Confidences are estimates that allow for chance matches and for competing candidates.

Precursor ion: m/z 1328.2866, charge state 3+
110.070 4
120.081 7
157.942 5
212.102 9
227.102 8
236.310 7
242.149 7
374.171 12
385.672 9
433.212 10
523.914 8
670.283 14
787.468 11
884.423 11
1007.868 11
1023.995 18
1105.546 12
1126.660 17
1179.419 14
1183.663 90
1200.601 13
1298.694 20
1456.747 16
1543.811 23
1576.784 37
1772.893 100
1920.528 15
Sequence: FVDAIQDEWNMVDPEFPNYESGTN(deam)GPLESDLLLAR - 0.60; else something else - 0.40
Precursor neutral mass: 3981.838 Da
Matched peaks: imm. F 120.081 | internal PN 212.102 | internal PE 227.102 | internal IQ 242.149 | internal PEF 374.171 | b4 433.212 | y7 787.468 | y19++ 1023.995 | y10 1126.660 | y11 1183.663 | y12 1298.694 | y14 1456.747 | y15 1543.811

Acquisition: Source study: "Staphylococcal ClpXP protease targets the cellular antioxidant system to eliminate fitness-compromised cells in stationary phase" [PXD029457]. Origin (species): Staphylococcus aureus. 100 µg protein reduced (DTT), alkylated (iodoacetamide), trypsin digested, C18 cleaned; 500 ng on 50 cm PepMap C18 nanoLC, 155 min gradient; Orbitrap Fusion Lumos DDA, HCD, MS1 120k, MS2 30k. Proteolysis was carried out with trypsin. Instrument | Orbitrap Fusion Lumos.